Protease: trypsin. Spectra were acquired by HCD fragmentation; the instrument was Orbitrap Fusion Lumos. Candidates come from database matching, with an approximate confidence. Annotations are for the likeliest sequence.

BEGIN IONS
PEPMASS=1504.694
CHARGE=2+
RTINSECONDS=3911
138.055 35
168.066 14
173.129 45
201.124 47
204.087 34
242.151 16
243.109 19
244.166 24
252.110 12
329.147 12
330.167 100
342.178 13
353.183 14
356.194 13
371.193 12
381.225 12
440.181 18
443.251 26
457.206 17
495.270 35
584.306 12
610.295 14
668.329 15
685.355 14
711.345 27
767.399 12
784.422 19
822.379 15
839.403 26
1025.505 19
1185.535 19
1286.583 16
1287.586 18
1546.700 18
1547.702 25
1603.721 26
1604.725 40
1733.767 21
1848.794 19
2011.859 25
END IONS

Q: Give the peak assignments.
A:
- 244.166: y2
- 381.225: y3
- 495.270: y4
- 610.295: y5
- 711.345: y6
- 839.403: y7
- 1025.505: y9
- 1185.535: y10
- 1286.583: y11
- 1546.700: y13
- 1603.721: y14
- 201.124: b2
- 330.167: b3
- 443.251: b4
- 685.355: b6
- 784.422: b7
- 822.379: y7-NH3
- 668.329: b6-NH3
- 767.399: b7-NH3
- 173.129: a2
- 242.151: IQ internal
- 243.109: QN internal
- 252.110: NH internal
- 329.147: NVD internal
- 342.178: QNV internal
- 353.183: EIQ-H2O internal
- 356.194: IQN internal
- 371.193: EIQ internal
- 457.206: QNVD internal
- 1287.586: y11 13C
- 1547.702: y13 13C
- 1604.725: y14 13C

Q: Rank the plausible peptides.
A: SIEIQNVDVYDEGPYTC[Carbamidomethyl]SVQTDNHPK - 0.99